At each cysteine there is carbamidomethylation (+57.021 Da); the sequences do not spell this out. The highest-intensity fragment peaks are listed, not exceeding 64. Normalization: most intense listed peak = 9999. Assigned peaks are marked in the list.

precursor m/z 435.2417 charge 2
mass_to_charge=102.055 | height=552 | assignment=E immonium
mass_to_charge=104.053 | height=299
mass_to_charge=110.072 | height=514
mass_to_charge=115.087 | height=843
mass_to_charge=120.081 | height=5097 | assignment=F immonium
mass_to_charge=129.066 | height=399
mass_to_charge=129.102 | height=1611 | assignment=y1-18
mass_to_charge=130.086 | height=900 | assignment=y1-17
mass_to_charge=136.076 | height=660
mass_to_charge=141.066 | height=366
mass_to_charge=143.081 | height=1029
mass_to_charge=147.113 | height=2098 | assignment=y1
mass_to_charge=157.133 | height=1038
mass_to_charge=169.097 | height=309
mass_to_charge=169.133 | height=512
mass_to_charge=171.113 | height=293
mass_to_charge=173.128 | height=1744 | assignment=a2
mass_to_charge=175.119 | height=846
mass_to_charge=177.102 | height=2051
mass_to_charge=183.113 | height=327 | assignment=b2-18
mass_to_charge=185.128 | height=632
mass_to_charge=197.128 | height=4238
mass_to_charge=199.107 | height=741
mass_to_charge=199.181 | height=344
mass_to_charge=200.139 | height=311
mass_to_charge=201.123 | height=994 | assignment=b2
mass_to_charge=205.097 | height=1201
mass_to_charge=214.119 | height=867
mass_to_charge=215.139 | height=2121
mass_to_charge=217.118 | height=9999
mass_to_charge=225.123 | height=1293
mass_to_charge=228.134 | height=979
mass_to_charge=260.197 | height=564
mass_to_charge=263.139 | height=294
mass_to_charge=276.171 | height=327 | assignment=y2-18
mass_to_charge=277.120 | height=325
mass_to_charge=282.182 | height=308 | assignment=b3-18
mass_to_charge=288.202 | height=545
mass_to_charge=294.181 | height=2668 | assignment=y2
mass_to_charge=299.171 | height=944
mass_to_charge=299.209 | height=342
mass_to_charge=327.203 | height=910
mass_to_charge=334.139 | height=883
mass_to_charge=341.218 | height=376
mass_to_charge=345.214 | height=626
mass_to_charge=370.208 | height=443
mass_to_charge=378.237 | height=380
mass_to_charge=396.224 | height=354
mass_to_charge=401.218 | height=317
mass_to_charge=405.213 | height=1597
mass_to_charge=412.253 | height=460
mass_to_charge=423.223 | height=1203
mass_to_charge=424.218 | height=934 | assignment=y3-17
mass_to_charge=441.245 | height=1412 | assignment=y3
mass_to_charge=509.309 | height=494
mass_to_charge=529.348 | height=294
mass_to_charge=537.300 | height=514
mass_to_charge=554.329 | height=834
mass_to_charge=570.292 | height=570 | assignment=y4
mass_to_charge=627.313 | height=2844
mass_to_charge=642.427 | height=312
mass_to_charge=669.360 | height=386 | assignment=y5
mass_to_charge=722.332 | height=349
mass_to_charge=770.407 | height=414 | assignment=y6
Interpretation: VTVEFFK [99%]
Modified residues: none
Theoretical neutral mass: 868.4695 Da
Matched intensity: 30%
Neutral mass: 868.469 Da

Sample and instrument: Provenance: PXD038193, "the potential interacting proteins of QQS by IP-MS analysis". The sample comes from Arabidopsis thaliana. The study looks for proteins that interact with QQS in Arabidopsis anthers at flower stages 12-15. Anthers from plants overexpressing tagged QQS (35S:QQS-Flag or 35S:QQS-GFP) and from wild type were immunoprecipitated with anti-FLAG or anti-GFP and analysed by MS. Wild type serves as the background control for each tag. Conditions of this sample: material: anthers; time: flower stage 12-15; genotype: wild type; extract: anti-FLAG immunoprecipitation. Proteins were cut into peptides with trypsin. Mass spectrometer: LTQ. Fragmentation method: HCD.